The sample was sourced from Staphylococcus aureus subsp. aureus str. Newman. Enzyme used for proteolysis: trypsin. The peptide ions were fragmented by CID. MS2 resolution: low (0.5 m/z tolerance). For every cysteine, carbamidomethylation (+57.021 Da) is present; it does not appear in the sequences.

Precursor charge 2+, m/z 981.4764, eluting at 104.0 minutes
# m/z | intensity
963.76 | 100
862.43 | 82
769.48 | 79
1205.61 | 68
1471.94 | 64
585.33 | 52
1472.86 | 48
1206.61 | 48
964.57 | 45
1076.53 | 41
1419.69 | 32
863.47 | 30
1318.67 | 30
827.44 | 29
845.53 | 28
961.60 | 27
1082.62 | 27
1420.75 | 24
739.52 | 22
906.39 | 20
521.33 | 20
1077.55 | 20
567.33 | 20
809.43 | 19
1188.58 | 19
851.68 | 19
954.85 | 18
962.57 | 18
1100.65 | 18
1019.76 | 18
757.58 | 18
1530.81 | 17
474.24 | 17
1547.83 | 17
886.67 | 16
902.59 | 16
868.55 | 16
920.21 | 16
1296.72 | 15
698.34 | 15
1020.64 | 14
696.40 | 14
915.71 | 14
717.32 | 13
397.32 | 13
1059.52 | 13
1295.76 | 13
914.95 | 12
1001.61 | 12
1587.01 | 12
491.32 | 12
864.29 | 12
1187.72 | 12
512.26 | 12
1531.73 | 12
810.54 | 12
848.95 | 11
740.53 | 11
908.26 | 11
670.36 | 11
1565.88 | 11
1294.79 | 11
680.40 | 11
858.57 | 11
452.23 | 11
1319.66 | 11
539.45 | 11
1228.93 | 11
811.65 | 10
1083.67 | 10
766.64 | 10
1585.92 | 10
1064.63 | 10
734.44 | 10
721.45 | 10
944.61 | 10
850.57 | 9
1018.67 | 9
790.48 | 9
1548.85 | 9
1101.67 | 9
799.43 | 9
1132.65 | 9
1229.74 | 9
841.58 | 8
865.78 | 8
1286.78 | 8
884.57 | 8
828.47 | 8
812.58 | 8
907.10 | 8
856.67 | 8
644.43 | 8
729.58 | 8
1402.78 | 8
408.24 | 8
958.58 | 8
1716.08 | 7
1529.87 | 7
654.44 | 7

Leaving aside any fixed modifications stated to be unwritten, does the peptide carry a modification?
No, nothing to report.

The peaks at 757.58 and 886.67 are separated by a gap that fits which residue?
A residue mass of 129.04, that of glutamate (E), matches the observed gap of 129.09.

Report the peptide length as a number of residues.
17 amino acid residues.

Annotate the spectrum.
862.43 y7, 1205.61 y10, 1471.94 b13, 1472.86 b13 iso1, 1206.61 y10 iso1, 1076.53 y9, 1419.69 y12, 863.47 y7 iso1, 1318.67 y11, 961.60 y8, 1082.62 b10-H2O, 1420.75 y12 iso1, 739.52 b7-H2O, 1077.55 y9 iso1, 1188.58 y10-NH3, 962.57 y8 iso1, 1100.65 b10, 757.58 b7, 474.24 y4-NH3, 1547.83 y13, 886.67 b8, 868.55 b8-H2O, 717.32 y6-NH3, 397.32 b4-H2O, 1059.52 y9-NH3, 1001.61 b9, 1587.01 b14 iso1, 491.32 y4, 1319.66 y11 iso1, 1585.92 b14, 734.44 y6, 1548.85 y13 iso1, 1101.67 b10 iso1, 644.43 b6, 729.58 a7, 1402.78 y12-NH3, 1529.87 y13-H2O

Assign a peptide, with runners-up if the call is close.
LTSIQTLEDVKGWNEND (99%)

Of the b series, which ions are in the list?
b6, b7, b8, b9, b10, b13 and b14.

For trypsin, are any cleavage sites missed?
1 missed: after K11.

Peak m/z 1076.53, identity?
The signal at m/z 1076.53 corresponds to y9, namely the last 9 residues (DVKGWNEND), charge 1+.

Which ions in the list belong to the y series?
y4, y6, y7, y8, y9, y10, y11, y12 and y13.